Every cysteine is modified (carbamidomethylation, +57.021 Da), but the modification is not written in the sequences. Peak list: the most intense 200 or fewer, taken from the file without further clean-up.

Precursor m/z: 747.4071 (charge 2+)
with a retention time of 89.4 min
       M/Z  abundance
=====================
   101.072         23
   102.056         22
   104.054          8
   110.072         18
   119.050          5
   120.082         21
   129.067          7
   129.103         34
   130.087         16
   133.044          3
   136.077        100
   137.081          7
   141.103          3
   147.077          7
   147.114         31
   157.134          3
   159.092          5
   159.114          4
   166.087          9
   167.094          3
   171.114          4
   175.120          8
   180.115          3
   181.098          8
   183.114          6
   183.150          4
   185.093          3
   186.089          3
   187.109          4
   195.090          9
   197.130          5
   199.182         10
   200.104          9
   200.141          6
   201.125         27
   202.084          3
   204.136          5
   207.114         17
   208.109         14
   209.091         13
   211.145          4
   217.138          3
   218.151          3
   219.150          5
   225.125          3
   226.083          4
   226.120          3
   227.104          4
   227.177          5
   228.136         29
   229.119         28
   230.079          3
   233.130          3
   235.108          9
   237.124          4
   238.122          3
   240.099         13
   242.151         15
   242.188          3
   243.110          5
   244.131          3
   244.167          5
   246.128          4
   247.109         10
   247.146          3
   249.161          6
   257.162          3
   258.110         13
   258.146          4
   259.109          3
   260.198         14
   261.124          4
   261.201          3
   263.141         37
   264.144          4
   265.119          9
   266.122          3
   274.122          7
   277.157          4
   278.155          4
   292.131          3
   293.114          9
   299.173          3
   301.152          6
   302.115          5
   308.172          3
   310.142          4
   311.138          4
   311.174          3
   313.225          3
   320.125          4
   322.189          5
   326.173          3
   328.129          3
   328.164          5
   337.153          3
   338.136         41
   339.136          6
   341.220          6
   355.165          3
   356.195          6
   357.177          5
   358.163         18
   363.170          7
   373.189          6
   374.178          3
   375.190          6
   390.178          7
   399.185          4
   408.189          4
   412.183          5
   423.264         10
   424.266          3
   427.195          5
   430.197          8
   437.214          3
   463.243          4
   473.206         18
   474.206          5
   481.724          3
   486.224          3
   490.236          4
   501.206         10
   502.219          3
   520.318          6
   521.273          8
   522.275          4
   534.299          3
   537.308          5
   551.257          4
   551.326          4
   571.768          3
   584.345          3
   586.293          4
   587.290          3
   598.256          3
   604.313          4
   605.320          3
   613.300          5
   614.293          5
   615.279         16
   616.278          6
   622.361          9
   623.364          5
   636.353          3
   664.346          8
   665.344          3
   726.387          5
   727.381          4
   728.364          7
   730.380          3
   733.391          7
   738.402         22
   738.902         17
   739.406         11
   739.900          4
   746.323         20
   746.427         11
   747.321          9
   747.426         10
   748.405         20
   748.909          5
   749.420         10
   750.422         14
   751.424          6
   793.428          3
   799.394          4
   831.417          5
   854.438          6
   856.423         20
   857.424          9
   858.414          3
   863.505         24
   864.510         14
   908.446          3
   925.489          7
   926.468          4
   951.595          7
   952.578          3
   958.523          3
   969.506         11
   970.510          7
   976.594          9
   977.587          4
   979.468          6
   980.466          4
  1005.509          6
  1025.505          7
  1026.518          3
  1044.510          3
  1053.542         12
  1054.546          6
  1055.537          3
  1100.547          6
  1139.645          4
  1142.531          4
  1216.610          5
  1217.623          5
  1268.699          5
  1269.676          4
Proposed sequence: QPEYIIQAQYLK, 0.99
Modifications: none
Bond coverage: 10 of 11
Protein's organism: Candida albicans
Neutral mass: 1492.800 Da
Fragment matches: a1 at 101.072, imm. E at 102.056, y1-H2O at 129.103, y1-NH3 at 130.087, imm. Y at 136.077, imm. Y+i at 137.081, y1 at 147.114, b2-H2O at 208.109, b2 at 226.120, y2-H2O at 242.188, y2 at 260.198, y2+i at 261.201, int(QAQ) at 328.164, b3-H2O at 337.153, b3-NH3 at 338.136, b3-NH3+i at 339.136, b3 at 355.165, int(AQY) at 363.170, y3 at 423.264, y3+i at 424.266, b4-NH3 at 501.206, y4-NH3 at 534.299, y4 at 551.326, b5-H2O at 613.300, b5-NH3 at 614.293, y5 at 622.361, y5+i at 623.364, b6-H2O at 726.387, y6-NH3 at 733.391, p-H2O^2 at 738.402, p-H2O^2+i at 738.902, p-H2O^2+2i at 739.406, y6 at 750.422, y6+i at 751.424, y7 at 863.505, y7+i at 864.510, b8-H2O at 925.489, b8-NH3 at 926.468, y8 at 976.594, b9-H2O at 1053.542, b9-H2O+i at 1054.546, y9 at 1139.645, b10-H2O at 1216.610, b10-H2O+i at 1217.623, y10 at 1268.699

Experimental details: The sample derives from Candida albicans. The sample: material: isolated mitochondria; extract: FASP trypsin digest. Proteins were subjected to digestion with trypsin. MS instrument: LTQ Orbitrap Elite | fragmentation: HCD.